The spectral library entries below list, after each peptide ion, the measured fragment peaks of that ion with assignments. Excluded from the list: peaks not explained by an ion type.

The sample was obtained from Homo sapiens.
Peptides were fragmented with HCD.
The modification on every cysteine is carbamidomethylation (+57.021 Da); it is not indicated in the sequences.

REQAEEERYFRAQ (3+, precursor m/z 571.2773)
101.0713 8.4 "immonium Q"
102.0553 21.1 "immonium E"
112.0872 7.3 "immonium R-17"
120.0809 15.3 "immonium F"
130.0500 11.4 "y1-17"
136.0757 10.3 "immonium Y"
147.0763 12.7 "y1"
200.1026 2.7 "y2-18"
201.0872 5.6 "y2-17"
218.1136 8.4 "y2"
269.1243 4.3 "b2-17"
286.1505 5.7 "b2"
374.2145 5.4 "y3"
412.2135 6.1 "y6-17^2+"
414.2101 7.9 "b3"
420.7275 19.7 "y6^2+"
457.2529 4.7 "a4"
468.2240 3.3 "b4-17"
476.7369 8.4 "y7-17^2+"
485.2485 100.0 "b4"
514.7415 12.4 "b8^2+"
521.2838 13.2 "y4"
541.2586 2.8 "y8-17^2+"
549.7701 18.4 "y8^2+"
565.2698 2.8 "precursor-18^3+"
565.6014 97.9 "precursor-17^3+"
586.2943 5.7 "a5"
596.2733 5.0 "b9^2+"
597.2663 5.1 "b5-17"
614.2889 26.1 "b5"
649.8112 4.3 "y10^2+"
669.8059 5.9 "b10^2+"
684.3463 18.0 "y5"
705.3279 4.4 "y11-17^2+"
713.8396 8.2 "y11^2+"
715.3364 11.9 "a6"
726.3078 4.7 "b6-17"
739.3437 14.2 "b11-17^2+"
743.3318 40.6 "b6"
769.3537 3.2 "y12-18^2+"
774.8641 8.7 "b12-17^2+"
778.3604 10.8 "y12^2+"
823.4219 5.1 "y6-17"
872.3751 7.9 "b7"
952.4619 3.3 "y7-17"
Match probability: 99%

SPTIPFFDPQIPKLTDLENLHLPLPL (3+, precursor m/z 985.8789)
211.1441 9.3 "y2-18"
229.1547 91.3 "y2"
258.1445 4.7 "a3"
268.1292 100.0 "b3-18"
286.1398 62.3 "b3"
339.2031 13.0 "internal PQI"
342.2388 4.1 "y3"
371.2291 31.4 "a4"
381.2134 51.6 "b4-18"
392.1975 4.6 "internal PFF"
399.2237 23.7 "b4"
436.2564 4.7 "internal PQIP"
439.2925 19.6 "y4"
478.2683 3.3 "b5-18"
507.2246 47.6 "internal PFFD"
552.3774 9.9 "y5"
689.4347 5.9 "y6"
732.3354 13.0 "internal PFFDPQ"
857.0011 6.1 "y15^2+"
905.4320 4.6 "b8"
1026.1006 34.9 "y18^2+"
1045.5930 3.7 "y9"
1083.6055 3.8 "y19^2+"
1157.1371 4.6 "y20^2+"
1158.6804 7.5 "y10"
1243.6381 3.4 "b11"
1270.7146 4.0 "y22-17^2+"
1279.2206 47.8 "y22^2+"
1279.7118 84.1 "y22^2+ M+1"
1374.7565 5.4 "y12"
1487.8516 3.6 "y13"
1712.9966 35.9 "y15"
2051.1995 5.3 "y18"
2052.1912 7.4 "y18 M+1"
Match probability: 99%

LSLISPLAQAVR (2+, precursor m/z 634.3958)
173.1296 9.0 "a2"
175.1205 6.2 "y1"
183.1136 4.5 "b2-18"
199.1816 9.4 "internal LI-28"
201.1248 20.6 "b2"
227.1770 4.7 "internal LI"
296.1987 48.4 "b3-18"
314.2091 20.6 "b3"
377.7339 9.2 "y7^2+"
399.3009 6.5 "a4"
401.2397 4.6 "internal SLIS"
421.2509 5.0 "y8^2+"
427.2935 3.1 "b4"
473.2892 3.8 "y4"
496.3147 1.1 "b5-18"
514.3281 2.5 "b5"
544.3242 9.2 "y5"
657.4086 3.5 "y6"
737.4377 2.0 "y7-17"
754.4610 76.3 "y7"
824.4776 3.6 "y8-17"
841.4939 100.0 "y8"
954.5778 33.3 "y9"
1067.6676 6.5 "y10"
1154.6998 2.8 "y11"
1155.6973 3.9 "y11 M+1"
Match probability: 99%